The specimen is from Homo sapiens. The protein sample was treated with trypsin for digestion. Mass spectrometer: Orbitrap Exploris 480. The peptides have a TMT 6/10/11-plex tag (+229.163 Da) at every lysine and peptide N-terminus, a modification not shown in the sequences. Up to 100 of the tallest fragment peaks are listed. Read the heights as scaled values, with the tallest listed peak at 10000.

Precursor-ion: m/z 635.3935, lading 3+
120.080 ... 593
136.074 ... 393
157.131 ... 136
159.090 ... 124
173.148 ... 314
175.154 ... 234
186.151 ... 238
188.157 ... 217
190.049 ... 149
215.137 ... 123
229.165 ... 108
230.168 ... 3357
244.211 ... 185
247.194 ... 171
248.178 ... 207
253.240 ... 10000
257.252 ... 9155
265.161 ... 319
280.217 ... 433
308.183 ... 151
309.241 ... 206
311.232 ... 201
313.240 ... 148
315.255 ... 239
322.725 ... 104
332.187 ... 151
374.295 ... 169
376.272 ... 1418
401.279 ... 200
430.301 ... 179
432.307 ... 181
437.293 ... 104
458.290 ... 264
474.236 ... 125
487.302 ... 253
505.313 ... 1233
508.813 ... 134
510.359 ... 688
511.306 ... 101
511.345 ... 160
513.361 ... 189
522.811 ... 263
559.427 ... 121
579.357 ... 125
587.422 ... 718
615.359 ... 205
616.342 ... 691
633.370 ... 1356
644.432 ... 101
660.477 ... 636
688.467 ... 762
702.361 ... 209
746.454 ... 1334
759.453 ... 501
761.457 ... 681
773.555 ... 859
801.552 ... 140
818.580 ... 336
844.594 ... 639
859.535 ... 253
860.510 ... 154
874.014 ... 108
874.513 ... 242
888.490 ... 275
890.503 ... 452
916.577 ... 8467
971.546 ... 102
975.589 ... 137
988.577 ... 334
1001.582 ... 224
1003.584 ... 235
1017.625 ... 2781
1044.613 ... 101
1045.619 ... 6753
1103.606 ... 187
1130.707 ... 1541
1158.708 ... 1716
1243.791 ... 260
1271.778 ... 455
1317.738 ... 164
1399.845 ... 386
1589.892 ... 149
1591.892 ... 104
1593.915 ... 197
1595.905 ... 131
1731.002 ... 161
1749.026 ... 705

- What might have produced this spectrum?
  KTLDEILQEK
Confidence in the match: 99%
Runners-up: nothing close

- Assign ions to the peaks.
  internal TL (215.14), cleaved tag (230.17), y3-H2O++ (308.18), y1+ (376.27), b3++ (401.28), y2-H2O+ (487.30), y2+ (505.31), a1+ (559.43), b1+ (587.42), y3-H2O+ (615.36), y3-NH3+ (616.34), y3+ (633.37), a2+ (660.48), b2+ (688.47), y4+ (746.45), a3+ (773.56), b3+ (801.55), y5+ (859.54), b4+ (916.58), y6-NH3+ (971.55), y6+ (988.58), a5+ (1017.63), b5+ (1045.62), y7+ (1103.61), a6+ (1130.71), b6+ (1158.71), a7+ (1243.79), b7+ (1271.78), y9+ (1317.74), b8+ (1399.85)

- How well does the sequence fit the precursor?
  Taking 635.3939 as the calculated m/z, the error equals -0.6 ppm.

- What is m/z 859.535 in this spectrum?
  That peak, m/z 859.535, is y5+: the last 5 residues (ILQEK), charge 1+.

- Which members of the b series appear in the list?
  b1, b2, b3, b4, b5, b6, b7 and b8.